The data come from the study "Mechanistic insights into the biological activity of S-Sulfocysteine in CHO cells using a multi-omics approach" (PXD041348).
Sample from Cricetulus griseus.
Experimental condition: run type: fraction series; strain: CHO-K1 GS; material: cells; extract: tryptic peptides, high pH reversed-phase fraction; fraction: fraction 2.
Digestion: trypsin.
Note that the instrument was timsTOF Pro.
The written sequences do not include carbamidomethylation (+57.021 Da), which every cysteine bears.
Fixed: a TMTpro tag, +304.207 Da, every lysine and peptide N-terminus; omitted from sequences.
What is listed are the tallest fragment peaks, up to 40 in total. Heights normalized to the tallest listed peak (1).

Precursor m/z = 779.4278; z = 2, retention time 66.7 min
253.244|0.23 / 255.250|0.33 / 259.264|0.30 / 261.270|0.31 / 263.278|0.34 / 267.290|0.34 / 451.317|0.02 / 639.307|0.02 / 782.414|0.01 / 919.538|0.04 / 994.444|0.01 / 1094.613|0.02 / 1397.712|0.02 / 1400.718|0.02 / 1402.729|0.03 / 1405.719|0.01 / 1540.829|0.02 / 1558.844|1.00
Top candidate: CSSPEEIK
Probability correct: 0.90
Mods: only the fixed ones; Molecular formula: C54[13C]14H114N12[15N]4O22S; Theoretical neutral mass: 1556.8365 Da; Error: +2.9 ppm; Share of listed intensity explained: 3%; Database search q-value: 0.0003; From protein: Destrin (Dstn, G3GVX2); Position in protein: 23-30; Taxon: Cricetulus griseus; Observed mass: 1556.841 Da
Ions assigned:
451.317: y1
639.307: b3
919.538: y5
994.444: b6